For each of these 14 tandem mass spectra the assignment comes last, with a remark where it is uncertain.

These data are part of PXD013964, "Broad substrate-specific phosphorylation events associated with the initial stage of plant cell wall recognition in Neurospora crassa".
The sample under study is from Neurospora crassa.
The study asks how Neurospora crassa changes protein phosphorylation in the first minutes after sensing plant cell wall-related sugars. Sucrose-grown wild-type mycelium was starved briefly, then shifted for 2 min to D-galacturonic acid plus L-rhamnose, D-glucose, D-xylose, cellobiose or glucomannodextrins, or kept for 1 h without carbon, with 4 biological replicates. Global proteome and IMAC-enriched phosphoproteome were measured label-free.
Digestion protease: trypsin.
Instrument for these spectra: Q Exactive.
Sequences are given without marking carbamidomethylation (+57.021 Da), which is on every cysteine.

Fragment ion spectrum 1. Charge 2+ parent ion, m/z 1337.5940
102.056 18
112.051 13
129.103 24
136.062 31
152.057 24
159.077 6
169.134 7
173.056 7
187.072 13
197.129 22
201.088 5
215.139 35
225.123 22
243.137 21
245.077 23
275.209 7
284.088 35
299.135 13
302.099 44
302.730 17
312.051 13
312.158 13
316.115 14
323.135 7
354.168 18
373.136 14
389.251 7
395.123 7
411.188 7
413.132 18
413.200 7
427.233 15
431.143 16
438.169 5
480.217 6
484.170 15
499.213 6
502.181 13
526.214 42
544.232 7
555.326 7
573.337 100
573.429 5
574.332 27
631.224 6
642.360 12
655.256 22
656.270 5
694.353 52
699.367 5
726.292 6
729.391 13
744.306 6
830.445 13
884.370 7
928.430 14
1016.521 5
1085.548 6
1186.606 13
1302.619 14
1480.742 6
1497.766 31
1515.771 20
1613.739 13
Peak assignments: 275.209: y2, 389.251: y3, 573.337: y5, 928.430: y8, 1302.619: y12, 1613.739: y15, 243.137: b2, 544.232: b5, 744.306: b7, 129.103: y1-H2O, 555.326: y5-H2O, 642.360: y6-H3PO4, 729.391: y7-H3PO4, 830.445: y8-H3PO4, 1016.521: y10-H3PO4, 1515.771: y15-H3PO4, 225.123: b2-H2O, 354.168: b3-H2O, 411.188: b4-H2O, 526.214: b5-H2O, 655.256: b6-H2O, 726.292: b7-H2O, 884.370: b9-H2O, 102.056: a1, 215.139: a2, 159.077: GT internal, 169.134: PV-CO internal, 173.056: GD internal, 187.072: EG internal, 197.129: PV internal, 201.088: EA internal, 245.077: DE internal, 284.088: EGD-H2O internal, 299.135: PSN internal, 302.099: EGD internal, 312.158: PVD internal, 316.115: DEA internal, 373.136: GDEA internal, 427.233: PSNK internal, 431.143: EGDE internal
Candidate sequences:
- ELEGDEAGTGTPVDTSSVTSS(+79.97)PSNKK picked at isotope +1 [0.90]
Modifications: phosphorylation on S21
Elemental formula: C105H174N29O50P
Monoisotopic mass: 2672.1702 Da

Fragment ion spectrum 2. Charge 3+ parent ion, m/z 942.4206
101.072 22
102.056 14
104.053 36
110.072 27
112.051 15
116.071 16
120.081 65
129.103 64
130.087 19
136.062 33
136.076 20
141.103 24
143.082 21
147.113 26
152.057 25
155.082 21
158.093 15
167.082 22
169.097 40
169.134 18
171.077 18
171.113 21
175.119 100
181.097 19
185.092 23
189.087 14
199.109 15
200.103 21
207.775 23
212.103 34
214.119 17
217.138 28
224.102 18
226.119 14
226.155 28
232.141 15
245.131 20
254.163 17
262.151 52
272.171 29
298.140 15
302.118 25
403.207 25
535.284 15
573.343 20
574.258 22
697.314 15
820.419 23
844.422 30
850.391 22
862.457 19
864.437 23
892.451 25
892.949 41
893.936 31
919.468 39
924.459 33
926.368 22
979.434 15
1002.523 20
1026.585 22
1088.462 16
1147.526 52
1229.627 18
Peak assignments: 175.119: y1, 262.151: y2, 850.391: y8, 979.434: y9, 1147.526: y11, 245.131: b2, 158.093: y1-NH3, 217.138: a2, 298.140: PAE internal, 102.056: Imm-E, 104.053: Imm-M
Candidate sequences:
- MLTTSSGLM(+15.99)T(+79.97)PTGTTTPAESTEAAESR picked at isotope +1 [0.15]
- MLTTS(+79.97)SGLM(+15.99)TPTGTTTPAESTEAAESR picked at isotope +1 [0.10]
- MLTTSSGLM(+15.99)TPTGTTT(+79.97)PAESTEAAESR picked at isotope +1 [0.10]
- MLT(+79.97)TSSGLM(+15.99)TPTGTTTPAESTEAAESR picked at isotope +1 [0.05]
Same sequence; the site is what is uncertain.

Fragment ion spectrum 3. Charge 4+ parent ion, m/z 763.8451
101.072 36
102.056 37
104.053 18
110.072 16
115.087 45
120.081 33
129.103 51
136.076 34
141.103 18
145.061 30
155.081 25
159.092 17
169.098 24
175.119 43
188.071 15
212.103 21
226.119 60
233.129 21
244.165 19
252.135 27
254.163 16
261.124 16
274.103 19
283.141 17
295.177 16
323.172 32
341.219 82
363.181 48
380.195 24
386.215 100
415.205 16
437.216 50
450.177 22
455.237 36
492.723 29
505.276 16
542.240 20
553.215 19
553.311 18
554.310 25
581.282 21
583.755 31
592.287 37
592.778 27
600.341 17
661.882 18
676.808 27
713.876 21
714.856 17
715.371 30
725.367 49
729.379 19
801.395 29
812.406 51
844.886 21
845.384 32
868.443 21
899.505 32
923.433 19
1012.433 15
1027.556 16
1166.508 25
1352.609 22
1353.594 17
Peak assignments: 175.119: y1, 386.215: y4, 553.215: y5, 1166.508: y11, 583.755: y11^2, 450.177: b8^2, 1012.433: b9, 542.240: b10^2, 1352.609: b13, 676.808: b13^2, 455.237: y5-H3PO4, 554.310: y6-H3PO4, 725.367: y8-H3PO4, 812.406: y9-H3PO4, 801.395: y18-H3PO4^2, 212.103: GGP internal, 226.119: PGA internal, 252.135: PPG internal, 274.103: SAD internal, 283.141: GPQ internal, 323.172: APPG internal, 380.195: PPGAG internal, 437.216: PPGAGG internal, 101.072: Imm-Q, 104.053: Imm-M, 110.072: Imm-H, 136.076: Imm-Y
Candidate sequences:
- MSADHYHGIATPAPPGAGGPQQSGNVS(+79.97)PGGR picked at isotope +1 [0.90]
Modifications: phosphorylation on S27
Elemental formula: C125H192N41O45PS
Monoisotopic mass: 3050.3454 Da

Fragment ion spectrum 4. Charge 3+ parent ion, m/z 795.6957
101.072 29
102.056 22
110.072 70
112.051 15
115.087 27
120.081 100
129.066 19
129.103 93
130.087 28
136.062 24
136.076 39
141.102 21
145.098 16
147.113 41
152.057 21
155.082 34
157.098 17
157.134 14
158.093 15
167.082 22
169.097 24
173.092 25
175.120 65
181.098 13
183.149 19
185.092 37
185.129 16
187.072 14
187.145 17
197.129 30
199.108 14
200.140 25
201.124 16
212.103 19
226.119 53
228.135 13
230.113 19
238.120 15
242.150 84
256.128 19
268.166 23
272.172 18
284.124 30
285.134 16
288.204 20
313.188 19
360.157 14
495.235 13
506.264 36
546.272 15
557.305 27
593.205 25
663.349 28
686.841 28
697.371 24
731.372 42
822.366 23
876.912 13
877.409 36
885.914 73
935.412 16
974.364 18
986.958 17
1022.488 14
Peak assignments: 147.113: y1, 145.098: y3^2, 129.066: b2, 242.150: b3, 313.188: b4, 129.103: y1-H2O, 130.087: y1-NH3, 200.140: y2-H2O, 201.124: y2-NH3, 686.841: y13-H3PO4^2, 885.914: y17-H3PO4^2, 986.958: y19-H3PO4^2, 1022.488: y20-H3PO4^2, 101.072: a2, 238.120: TPG-H2O internal, 256.128: TPG internal, 284.124: PGE internal, 102.056: Imm-E
Candidate sequences:
- GALATTPGEDADDSRRS(+79.97)WGAAAK picked at isotope +2 [0.40]
- GALATTPGEDADDS(+79.97)RRSWGAAAK picked at isotope +2 [0.20]
Same sequence; the site is what is uncertain.

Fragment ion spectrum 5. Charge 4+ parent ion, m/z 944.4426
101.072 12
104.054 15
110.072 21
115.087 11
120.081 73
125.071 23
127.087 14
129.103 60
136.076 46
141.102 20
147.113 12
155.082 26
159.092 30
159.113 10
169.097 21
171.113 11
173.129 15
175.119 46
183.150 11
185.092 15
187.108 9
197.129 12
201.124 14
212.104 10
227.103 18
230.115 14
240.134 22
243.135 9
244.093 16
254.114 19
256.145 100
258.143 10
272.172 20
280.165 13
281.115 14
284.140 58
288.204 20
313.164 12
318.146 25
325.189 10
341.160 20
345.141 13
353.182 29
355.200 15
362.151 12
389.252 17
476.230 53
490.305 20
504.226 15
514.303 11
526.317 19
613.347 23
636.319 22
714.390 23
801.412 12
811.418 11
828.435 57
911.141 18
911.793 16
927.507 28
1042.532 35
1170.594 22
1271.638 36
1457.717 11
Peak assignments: 175.119: y1, 288.204: y2, 389.252: y3, 526.317: y4, 613.347: y5, 714.390: y6, 828.435: y7, 927.507: y8, 1042.532: y9, 1170.594: y10, 1271.638: y11, 636.319: y11^2, 1457.717: y13, 318.146: b3, 504.226: b4, 811.418: y7-NH3, 476.230: a4, 127.087: GP-CO internal, 155.082: GP internal, 159.113: SV-CO internal, 169.097: SV-H2O internal, 171.113: GL internal, 173.129: SL-CO internal, 185.092: PS internal, 187.108: SV internal, 197.129: VP internal, 201.124: SL internal, 212.104: TQ-H2O internal, 227.103: PE internal, 230.115: TQ internal, 243.135: LE internal, 244.093: QD internal, 256.145: PW-CO internal, 284.140: PW internal, 341.160: GPW internal, 345.141: TQD internal, 355.200: PEK internal, 101.072: Imm-Q, 104.054: Imm-M, 110.072: Imm-H, 120.081: Imm-F, 136.076: Imm-Y, 159.092: Imm-W
Candidate sequences:
- YGPWPSS(+79.97)VPEKFGLESSSLGMSVTQDVNTSHTLR picked at isotope +1 [0.25]
- YGPWPS(+79.97)SVPEKFGLESSSLGMSVTQDVNTSHTLR picked at isotope +1 [0.15]
- YGPWPSSVPEKFGLESSS(+79.97)LGMSVTQDVNTSHTLR picked at isotope +1 [0.15]
- YGPWPSSVPEKFGLES(+79.97)SSLGMSVTQDVNTSHTLR picked at isotope +1 [0.15]
Same sequence; the site is what is uncertain.

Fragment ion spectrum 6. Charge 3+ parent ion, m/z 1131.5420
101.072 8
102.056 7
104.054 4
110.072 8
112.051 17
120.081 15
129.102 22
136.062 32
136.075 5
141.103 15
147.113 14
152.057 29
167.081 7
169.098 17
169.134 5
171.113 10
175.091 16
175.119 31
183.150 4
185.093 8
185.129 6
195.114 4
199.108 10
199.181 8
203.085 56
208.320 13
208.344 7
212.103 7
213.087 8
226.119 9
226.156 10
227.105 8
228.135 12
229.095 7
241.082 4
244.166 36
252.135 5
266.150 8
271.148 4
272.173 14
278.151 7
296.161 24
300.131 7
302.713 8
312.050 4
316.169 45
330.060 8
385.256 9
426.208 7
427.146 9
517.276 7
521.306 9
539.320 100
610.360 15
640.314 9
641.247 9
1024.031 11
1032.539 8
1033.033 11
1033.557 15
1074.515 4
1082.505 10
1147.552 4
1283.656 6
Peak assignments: 147.113: y1, 244.166: y2, 539.320: y5, 610.360: y6, 1074.515: y20^2, 203.085: b2, 316.169: b3, 129.102: y1-H2O, 226.156: y2-H2O, 521.306: y5-H2O, 640.314: b6-NH3, 175.091: a2, 266.150: APP internal, 278.151: PPT-H2O internal, 296.161: PPT internal, 300.131: NNA internal, 102.056: Imm-E, 104.054: Imm-M
Candidate sequences:
- MAILNNASGSVDAS(+79.97)PSVSRASTEEVEVAPPTPK picked at isotope +1 [0.30]
- MAILNNASGSVDASPSVSRAS(+79.97)TEEVEVAPPTPK picked at isotope +1 [0.15]
- MAILNNASGSVDASPSVSRAST(+79.97)EEVEVAPPTPK picked at isotope +1 [0.15]
- MAILNNASGSVDASPSVS(+79.97)RASTEEVEVAPPTPK picked at isotope +1 [0.15]
Same sequence; the site is what is uncertain.

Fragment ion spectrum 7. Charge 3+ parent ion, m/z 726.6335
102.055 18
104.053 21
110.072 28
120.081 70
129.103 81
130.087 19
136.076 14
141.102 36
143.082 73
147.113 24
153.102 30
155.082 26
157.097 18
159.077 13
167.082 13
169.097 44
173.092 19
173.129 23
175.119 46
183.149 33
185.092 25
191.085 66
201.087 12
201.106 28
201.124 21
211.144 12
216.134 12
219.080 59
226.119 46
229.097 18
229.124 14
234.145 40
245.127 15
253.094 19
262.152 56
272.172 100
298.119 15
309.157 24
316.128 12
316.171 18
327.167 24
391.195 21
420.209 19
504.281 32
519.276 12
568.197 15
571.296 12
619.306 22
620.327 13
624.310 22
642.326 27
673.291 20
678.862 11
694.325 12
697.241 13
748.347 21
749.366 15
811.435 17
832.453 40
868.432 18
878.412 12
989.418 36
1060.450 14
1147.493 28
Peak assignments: 175.119: y1, 262.152: y2, 391.195: y3, 504.281: y4, 619.306: y5, 748.347: y6, 219.080: b2, 245.127: y2-NH3, 989.418: y9-H3PO4, 1060.450: y10-H3PO4, 191.085: a2, 102.055: Imm-E, 104.053: Imm-M
Candidate sequences:
- SMVDLASPMSAGS(+79.97)DEDLESR picked at isotope +1 [0.98]
Modifications: phosphorylation on S13
Elemental formula: C83H138N23O39PS2
Monoisotopic mass: 2175.8701 Da

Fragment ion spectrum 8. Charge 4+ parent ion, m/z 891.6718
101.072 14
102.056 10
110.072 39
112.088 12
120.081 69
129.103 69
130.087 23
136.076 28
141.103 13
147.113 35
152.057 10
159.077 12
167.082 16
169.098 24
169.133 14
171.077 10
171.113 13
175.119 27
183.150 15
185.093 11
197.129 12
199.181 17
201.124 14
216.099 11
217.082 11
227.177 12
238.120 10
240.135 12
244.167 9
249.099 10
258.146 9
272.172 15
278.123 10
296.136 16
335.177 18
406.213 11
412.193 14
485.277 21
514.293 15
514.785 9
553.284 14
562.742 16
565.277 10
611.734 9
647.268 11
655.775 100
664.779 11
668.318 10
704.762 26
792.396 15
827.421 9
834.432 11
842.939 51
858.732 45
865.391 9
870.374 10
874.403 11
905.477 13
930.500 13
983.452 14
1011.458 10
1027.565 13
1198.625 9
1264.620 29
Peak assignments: 147.113: y1, 930.500: y9, 1027.565: y10, 514.293: y10^2, 1198.625: y13, 159.077: b2, 296.136: b3, 827.421: b8, 129.103: y1-H2O, 130.087: y1-NH3, 485.277: y5-NH3, 278.123: b3-H2O, 110.072: Imm-H
Candidate sequences:
- ASHPSLPHPPMS(+79.97)PSSSSAISTGGLGGGPPMLSALNGK picked at isotope +2 [0.35]

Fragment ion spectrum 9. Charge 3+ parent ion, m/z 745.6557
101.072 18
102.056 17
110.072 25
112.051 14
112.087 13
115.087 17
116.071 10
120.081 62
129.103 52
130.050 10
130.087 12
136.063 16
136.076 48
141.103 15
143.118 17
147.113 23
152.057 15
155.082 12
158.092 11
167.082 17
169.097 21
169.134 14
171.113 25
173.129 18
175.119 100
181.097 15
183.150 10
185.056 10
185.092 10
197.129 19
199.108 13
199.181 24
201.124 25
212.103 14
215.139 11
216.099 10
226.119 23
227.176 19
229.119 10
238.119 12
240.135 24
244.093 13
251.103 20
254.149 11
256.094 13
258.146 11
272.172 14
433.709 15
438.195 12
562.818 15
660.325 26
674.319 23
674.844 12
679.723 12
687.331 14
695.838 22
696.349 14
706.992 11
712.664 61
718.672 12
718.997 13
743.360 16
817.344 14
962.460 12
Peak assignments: 175.119: y1, 433.709: y7^2, 660.325: y12^2, 158.092: y1-NH3, 743.360: y14-H3PO4^2, 817.344: b7-H3PO4, 251.103: a2, 712.664: precursor-H3PO4^3, 102.056: Imm-E, 112.087: Imm-R-NH3, 120.081: Imm-F, 136.076: Imm-Y
Candidate sequences:
- DYSREPS(+79.97)PALGDRDASFDR picked at isotope +1 [0.55]

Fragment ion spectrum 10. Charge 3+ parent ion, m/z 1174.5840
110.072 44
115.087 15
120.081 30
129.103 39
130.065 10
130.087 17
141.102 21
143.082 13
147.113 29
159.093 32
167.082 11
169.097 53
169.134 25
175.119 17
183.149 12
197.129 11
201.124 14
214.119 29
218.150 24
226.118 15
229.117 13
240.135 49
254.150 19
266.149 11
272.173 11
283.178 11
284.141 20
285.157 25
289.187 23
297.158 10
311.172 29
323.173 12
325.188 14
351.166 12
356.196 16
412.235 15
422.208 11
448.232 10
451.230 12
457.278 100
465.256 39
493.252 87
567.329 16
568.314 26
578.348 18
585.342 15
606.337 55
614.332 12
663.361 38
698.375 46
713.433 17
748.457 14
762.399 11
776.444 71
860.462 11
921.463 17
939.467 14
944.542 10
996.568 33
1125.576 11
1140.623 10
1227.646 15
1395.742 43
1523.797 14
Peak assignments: 147.113: y1, 218.150: y2, 289.187: y3, 457.278: y5, 585.342: y6, 713.433: y7, 996.568: y9, 1140.623: y11, 1227.646: y12, 614.332: y12^2, 1395.742: y14, 698.375: y14^2, 1523.797: y16, 762.399: y16^2, 860.462: y18^2, 143.082: b2, 214.119: b3, 285.157: b4, 356.196: b5, 493.252: b6, 606.337: b7, 663.361: b8, 776.444: b9, 944.542: b11, 129.103: y1-H2O, 130.087: y1-NH3, 201.124: y2-NH3, 568.314: y6-NH3, 323.173: b8-H2O^2, 115.087: a2, 465.256: a6, 141.102: PA-CO internal, 169.097: PA internal, 169.134: PV-CO internal, 197.129: PV internal, 226.118: QP internal, 240.135: APA internal, 254.150: PVG internal, 284.141: PW internal, 297.158: QPA internal, 311.172: PAAA internal, 325.188: PVGA internal, 412.235: PWK internal, 110.072: Imm-H, 159.093: Imm-W
Candidate sequences:
- AAAAAHIGLPATSTWGTGS(+79.97)PVGAPASGSPWKQPAAAK picked at isotope +1 [0.40]
- AAAAAHIGLPATS(+79.97)TWGTGSPVGAPASGSPWKQPAAAK picked at isotope +1 [0.20]
- AAAAAHIGLPAT(+79.97)STWGTGSPVGAPASGSPWKQPAAAK picked at isotope +1 [0.15]
- AAAAAHIGLPATST(+79.97)WGTGSPVGAPASGSPWKQPAAAK picked at isotope +1 [0.15]
Same sequence; the site is what is uncertain.

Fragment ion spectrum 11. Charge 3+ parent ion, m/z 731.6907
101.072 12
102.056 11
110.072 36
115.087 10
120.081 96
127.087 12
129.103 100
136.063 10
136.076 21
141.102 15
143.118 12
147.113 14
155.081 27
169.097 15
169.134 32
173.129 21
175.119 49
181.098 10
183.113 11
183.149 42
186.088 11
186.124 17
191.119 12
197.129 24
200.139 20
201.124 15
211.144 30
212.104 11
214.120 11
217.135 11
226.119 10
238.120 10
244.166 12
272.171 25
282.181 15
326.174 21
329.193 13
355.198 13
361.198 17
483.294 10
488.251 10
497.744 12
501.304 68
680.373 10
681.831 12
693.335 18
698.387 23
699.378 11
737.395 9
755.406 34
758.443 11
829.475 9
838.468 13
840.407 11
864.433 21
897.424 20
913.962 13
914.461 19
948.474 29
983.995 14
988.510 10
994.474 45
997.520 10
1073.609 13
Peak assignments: 175.119: y1, 272.171: y2, 488.251: y4, 698.387: y6, 755.406: y7, 997.520: y9, 214.120: b2, 680.373: y6-H2O, 737.395: y7-H2O, 186.124: a2, 326.174: PVE internal, 102.056: Imm-E, 120.081: Imm-F
Candidate sequences:
- NVGTFDLT(+79.97)APVELGPLESPR picked at isotope +1 [0.50]
- NVGT(+79.97)FDLTAPVELGPLESPR picked at isotope +1 [0.15]
Same sequence; the site is what is uncertain.

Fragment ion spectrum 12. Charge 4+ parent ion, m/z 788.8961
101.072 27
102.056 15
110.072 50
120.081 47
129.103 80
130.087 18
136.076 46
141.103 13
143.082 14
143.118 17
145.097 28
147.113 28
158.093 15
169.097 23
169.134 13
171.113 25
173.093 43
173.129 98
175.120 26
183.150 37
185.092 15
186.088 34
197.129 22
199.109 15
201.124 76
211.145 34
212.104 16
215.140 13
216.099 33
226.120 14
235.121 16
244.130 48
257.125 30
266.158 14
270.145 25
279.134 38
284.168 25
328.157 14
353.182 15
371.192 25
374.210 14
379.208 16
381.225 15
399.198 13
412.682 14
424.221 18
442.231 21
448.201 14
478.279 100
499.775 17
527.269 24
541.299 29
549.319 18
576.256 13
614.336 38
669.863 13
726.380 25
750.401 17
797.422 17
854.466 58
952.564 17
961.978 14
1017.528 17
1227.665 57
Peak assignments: 147.113: y1, 284.168: y2, 381.225: y3, 478.279: y4, 549.319: y5, 379.208: y7^2, 854.466: y8, 1017.528: y9, 1227.665: y11, 614.336: y11^2, 201.124: b2, 129.103: y1-H2O, 130.087: y1-NH3, 270.145: b3-H3PO4, 371.192: b4-H3PO4, 442.231: b5-H3PO4, 541.299: b6-H3PO4, 726.380: b8-H3PO4, 797.422: b9-H3PO4, 173.129: a2, 141.103: AP-CO internal, 143.082: AA internal, 143.118: AV-CO internal, 145.097: TA-CO internal, 158.093: NA-CO internal, 169.097: AP internal, 171.113: AV internal, 173.093: TA internal, 183.150: PI-CO internal, 186.088: NA internal, 197.129: LT-H2O internal, 211.145: PI internal, 215.140: LT internal, 216.099: SQ internal, 226.120: QP internal, 235.121: PH internal, 257.125: NAA internal, 374.210: PIY internal, 101.072: Imm-Q, 110.072: Imm-H, 136.076: Imm-Y
Candidate sequences:
- SLS(+79.97)TAVNAAANAASSLTVSQPIYPHAAPPHK picked at isotope +1 [0.60]
- SLST(+79.97)AVNAAANAASSLTVSQPIYPHAAPPHK picked at isotope +1 [0.30]
Same sequence; the site is what is uncertain.

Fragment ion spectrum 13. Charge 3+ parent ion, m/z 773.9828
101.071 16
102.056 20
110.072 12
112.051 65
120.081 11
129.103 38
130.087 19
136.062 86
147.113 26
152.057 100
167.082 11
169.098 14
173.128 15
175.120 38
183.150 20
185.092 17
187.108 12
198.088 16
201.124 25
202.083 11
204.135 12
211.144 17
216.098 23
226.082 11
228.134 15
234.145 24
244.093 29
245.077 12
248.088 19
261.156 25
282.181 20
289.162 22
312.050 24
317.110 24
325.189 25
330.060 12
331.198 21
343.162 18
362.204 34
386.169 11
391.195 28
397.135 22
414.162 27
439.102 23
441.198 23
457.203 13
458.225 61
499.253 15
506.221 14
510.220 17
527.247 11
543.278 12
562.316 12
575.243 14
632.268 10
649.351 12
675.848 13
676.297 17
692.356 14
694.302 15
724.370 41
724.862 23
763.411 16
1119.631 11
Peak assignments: 175.120: y1, 391.195: y3, 506.221: y4, 201.124: b2, 543.278: b5, 575.243: y5-H3PO4, 676.297: y6-H3PO4, 282.181: b3-H2O, 173.128: a2, 101.071: Imm-Q, 102.056: Imm-E
Candidate sequences:
- ISVQDPSSNATSDNETS(+79.97)DSER picked at isotope +1 [0.45]
- ISVQDPSSNATS(+79.97)DNETSDSER picked at isotope +1 [0.20]
- ISVQDPSSNAT(+79.97)SDNETSDSER picked at isotope +1 [0.10]
Same sequence; the site is what is uncertain.

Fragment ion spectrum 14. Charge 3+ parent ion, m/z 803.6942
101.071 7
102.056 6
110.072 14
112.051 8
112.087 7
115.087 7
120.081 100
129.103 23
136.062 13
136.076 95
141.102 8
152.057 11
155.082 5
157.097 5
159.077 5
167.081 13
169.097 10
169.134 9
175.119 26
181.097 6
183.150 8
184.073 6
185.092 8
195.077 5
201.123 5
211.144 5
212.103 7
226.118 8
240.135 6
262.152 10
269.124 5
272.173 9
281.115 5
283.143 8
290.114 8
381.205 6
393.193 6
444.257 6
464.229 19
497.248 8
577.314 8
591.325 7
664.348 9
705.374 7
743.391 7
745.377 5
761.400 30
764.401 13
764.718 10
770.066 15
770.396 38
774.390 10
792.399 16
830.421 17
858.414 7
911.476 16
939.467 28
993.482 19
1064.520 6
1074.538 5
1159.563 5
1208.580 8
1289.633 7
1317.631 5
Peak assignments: 175.119: y1, 262.152: y2, 393.193: y3, 464.229: y4, 577.314: y5, 664.348: y6, 761.400: y7, 381.205: y7^2, 444.257: b4, 591.325: b5, 705.374: b7, 792.399: b8, 939.467: b9, 1159.563: b11, 1317.631: b13, 743.391: y7-H2O, 830.421: y8-H3PO4, 993.482: y9-H3PO4, 497.248: y9-H3PO4^2, 1064.520: y10-H3PO4, 1208.580: y12-H3PO4, 774.390: b8-H2O, 911.476: a9, 1289.633: a13, 157.097: PS-CO internal, 159.077: SA internal, 167.081: PS-H2O internal, 185.092: PS internal, 201.123: SI internal, 112.087: Imm-R-NH3, 120.081: Imm-F, 136.076: Imm-Y
Candidate sequences:
- RTSVFGGSFYGSAYS(+79.97)PSIAMSR picked at isotope +1 [0.99]
Modifications: phosphorylation on S15
Elemental formula: C103H155N28O35PS
Monoisotopic mass: 2407.0668 Da